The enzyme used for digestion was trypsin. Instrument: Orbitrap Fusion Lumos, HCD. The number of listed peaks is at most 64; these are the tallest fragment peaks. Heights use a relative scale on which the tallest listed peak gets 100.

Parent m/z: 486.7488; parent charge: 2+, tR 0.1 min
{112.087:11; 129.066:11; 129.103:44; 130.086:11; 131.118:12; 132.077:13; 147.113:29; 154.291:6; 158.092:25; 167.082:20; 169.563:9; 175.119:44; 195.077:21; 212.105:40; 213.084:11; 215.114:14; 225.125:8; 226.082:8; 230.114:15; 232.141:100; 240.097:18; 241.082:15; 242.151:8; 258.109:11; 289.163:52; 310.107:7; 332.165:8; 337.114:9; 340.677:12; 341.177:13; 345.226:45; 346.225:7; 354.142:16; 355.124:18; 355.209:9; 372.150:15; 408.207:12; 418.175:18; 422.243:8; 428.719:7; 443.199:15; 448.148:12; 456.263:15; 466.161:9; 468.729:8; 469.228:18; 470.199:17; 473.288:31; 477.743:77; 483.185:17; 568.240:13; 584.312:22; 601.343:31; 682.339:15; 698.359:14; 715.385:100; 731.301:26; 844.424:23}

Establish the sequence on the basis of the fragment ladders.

The precursor sits at m/z 486.7488 with charge 2+, so the neutral mass is 971.483 Da.

Beginning at water plus a proton (19.018), read the y ions from the C-terminus:
y1 175.119: +156.101 = R
y2 232.141: +57.022 = G
y3 345.226: +113.085 = L/I
y4 473.288: +128.062 = Q
y5 601.343: +128.055 = Q
y6 715.385: +114.042 = N
y7 844.424: +129.039 = E
Going from the last y ion to the whole peptide (MH+): 128.07 = Q

From a start of one proton (1.007), the b ions read from the N-terminal end:
b2 258.109: +257.102 = maybe A + W, or C(+57.02) + P, or E + Q; order not shown
b3 372.150: +114.041 = N

This spectrum was matched to QENQQIGR, which has a computed mass of 971.478 Da. Caveat: nothing in these steps tells L from I.

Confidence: near certain, 99%
Assignments: 112.087 is imm(R-NH3), 158.092 is y1-NH3, 175.119 is y1, 215.114 is y2-NH3, 230.114 is a2, 232.141 is y2, 240.097 is b2-H2O, 241.082 is b2-NH3, 242.151 is internal QI, 258.109 is b2, 345.226 is y3, 354.142 is b3-H2O, 355.124 is b3-NH3, 372.150 is b3, 473.288 is y4, 477.743 is p-H2O++, 483.185 is b4-NH3, 584.312 is y5-NH3, 601.343 is y5, 698.359 is y6-NH3, 715.385 is y6, 844.424 is y7